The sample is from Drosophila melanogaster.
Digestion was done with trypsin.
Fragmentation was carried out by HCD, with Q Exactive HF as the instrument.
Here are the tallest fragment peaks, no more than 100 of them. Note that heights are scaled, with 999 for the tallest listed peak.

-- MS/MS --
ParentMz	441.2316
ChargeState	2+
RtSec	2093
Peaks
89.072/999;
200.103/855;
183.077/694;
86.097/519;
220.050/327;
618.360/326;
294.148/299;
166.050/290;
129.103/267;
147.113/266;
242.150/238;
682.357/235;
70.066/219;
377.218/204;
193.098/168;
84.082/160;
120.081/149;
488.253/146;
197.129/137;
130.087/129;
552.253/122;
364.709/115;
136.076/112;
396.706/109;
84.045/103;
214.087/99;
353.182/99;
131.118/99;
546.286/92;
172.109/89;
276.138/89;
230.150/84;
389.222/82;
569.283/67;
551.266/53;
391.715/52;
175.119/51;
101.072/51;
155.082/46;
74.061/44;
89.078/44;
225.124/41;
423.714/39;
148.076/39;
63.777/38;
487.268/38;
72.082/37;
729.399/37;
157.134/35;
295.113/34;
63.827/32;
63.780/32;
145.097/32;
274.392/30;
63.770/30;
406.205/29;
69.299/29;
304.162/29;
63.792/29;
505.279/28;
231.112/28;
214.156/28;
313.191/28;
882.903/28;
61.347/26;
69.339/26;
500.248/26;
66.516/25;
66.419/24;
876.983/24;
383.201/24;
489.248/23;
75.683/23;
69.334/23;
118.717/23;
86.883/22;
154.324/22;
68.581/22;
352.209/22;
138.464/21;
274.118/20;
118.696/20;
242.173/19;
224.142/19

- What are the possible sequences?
  AQLQFM[Oxidation]K, probability 85%; else something else, probability 15%

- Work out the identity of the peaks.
  b2 200.10
b2-NH3 183.08
immonium L/I 86.10
y5-CH4SO 618.36
y2 294.15
y1-H2O 129.10
y1 147.11
y5 682.36
y3-CH4SO 377.22
immonium K-NH3 84.08
immonium F 120.08
y1-NH3 130.09
y4-NH3 552.25
immonium Q-NH3 84.05
a2 172.11
y2-H2O 276.14
y2-CH4SO 230.15
internal-LQF 389.22
y4 569.28
y4-H2O 551.27
immonium Q 101.07
y4-CH4SO 505.28
b3 313.19

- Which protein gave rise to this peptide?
  Cytochrome c oxidase assembly factor 3, mitochondrial (Ccdc56, P0DKM0), residues 22 to 28.

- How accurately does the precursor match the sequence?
  The m/z calculates to 441.2311, so the error is +1.1 ppm.